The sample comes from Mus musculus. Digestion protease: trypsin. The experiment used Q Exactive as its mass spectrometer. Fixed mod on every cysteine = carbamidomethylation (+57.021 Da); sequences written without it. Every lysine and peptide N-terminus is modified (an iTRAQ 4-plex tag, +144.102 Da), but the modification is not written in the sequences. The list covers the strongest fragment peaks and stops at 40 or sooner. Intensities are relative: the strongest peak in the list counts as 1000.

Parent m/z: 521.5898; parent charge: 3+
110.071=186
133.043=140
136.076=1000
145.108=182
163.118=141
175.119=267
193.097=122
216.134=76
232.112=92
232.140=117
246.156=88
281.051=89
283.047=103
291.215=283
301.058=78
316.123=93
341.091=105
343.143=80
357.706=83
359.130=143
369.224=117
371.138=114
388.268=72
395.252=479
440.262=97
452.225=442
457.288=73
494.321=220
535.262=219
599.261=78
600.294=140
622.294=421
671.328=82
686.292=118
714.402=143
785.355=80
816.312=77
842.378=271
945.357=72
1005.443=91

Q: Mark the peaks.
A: y1 +R 175.119, y2 +G 232.140, y4 +GY 452.225, y5 +M[+15.9949] 599.261, y6 +S 686.292, b2 +IH 395.252, b3 +V 494.321, b5 +YG 714.402, b5(2+) 357.706, y5-64 535.262, y6-64 622.294, y7-64 785.355, y8-64 842.378, y9-64 1005.443, Imm-H 110.071, Imm-Y 136.076, cleaved tag 145.108

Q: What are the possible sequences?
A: IHVYGYSM[+15.9949]GYGR (confidence 99%)

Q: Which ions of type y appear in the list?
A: y1, y2, y4, y5 and y6.

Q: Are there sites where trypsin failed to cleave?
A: The peptide contains none.

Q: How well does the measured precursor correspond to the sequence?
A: Expected m/z 521.5896; deviation +0.4 ppm.